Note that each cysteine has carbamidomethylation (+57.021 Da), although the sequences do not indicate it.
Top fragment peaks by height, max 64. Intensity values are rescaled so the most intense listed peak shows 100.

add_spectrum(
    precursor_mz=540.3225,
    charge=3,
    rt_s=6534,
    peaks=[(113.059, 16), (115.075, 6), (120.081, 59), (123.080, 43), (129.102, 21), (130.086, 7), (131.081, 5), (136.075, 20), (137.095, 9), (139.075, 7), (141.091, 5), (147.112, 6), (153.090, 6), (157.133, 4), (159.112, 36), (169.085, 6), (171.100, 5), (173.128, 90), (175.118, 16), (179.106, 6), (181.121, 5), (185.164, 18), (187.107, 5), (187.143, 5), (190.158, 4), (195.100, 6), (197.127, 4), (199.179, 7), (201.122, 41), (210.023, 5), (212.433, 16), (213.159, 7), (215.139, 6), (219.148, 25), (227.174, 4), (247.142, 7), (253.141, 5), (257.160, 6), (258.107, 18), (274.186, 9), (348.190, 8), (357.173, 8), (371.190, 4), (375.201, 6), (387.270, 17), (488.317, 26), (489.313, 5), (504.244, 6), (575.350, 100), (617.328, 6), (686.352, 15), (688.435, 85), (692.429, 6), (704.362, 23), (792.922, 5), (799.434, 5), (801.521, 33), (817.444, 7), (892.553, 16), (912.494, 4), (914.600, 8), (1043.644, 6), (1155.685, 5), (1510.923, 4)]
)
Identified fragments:
mz,ion
120.081,immonium F
173.128,a2
175.118,y1
185.164,LV-CO internal
187.143,TL-CO internal
197.127,TL-H2O internal
199.179,LL-CO internal
201.122,b2
213.159,LV internal
215.139,TL internal
219.148,FV-CO internal
227.174,LL internal
247.142,FV internal
257.160,y2-NH3
258.107,QE internal
274.186,y2
348.190,b3
357.173,VQE internal
371.190,QEL internal
375.201,FVQ internal
387.270,y3
488.317,y4
504.244,FVQE internal
575.350,y5
686.352,b6-H2O
688.435,y6
704.362,b6
799.434,b7-H2O
801.521,y7
817.444,b7
914.600,y8
1043.644,y9
Putative peptide: SLFVQELLLSTLVR isolated at M+1 90%
Elemental formula: C75H128N18O21; Protein's organism: Homo sapiens; Measured neutral mass: 1617.946 Da (M+1 peak)

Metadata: Origin (species): Homo sapiens. Sample conditions: material: lung tissue; clinical group: lung adenocarcinoma tumor; method: nanoLC-MS/MS, Q Exactive Plus, data-dependent, label-free. Digestion of the proteins employed trypsin. Ion dissociation was performed by HCD.